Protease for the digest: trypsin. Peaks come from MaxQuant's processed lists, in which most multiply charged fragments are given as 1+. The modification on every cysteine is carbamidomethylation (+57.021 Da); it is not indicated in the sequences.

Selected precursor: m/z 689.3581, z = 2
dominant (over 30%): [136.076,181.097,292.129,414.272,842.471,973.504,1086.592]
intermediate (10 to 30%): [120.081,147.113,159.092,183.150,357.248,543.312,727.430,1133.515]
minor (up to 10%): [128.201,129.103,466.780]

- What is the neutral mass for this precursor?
  Subtract 1.00728 from the m/z and multiply the result by 2: 1376.702 Da.

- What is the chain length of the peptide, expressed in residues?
  A total of 12 residues.

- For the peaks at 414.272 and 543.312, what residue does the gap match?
  The match is glutamate (E): gap 129.040, residue mass 129.043.

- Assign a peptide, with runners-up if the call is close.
  YQIMDALEGPIK
ID confidence: 0.99

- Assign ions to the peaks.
  y1: 147.113
y3: 357.248
y4: 414.272
y5: 543.312
y7: 727.430
y8: 842.471
y9: 973.504
y10: 1086.592
b2: 292.129
y1-H2O: 129.103
Y immonium: 136.076

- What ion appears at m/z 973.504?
  m/z 973.504 = y9; the last 9 residues (MDALEGPIK), charge 1+.

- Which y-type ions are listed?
  y1, y3, y4, y5, y7, y8, y9 and y10.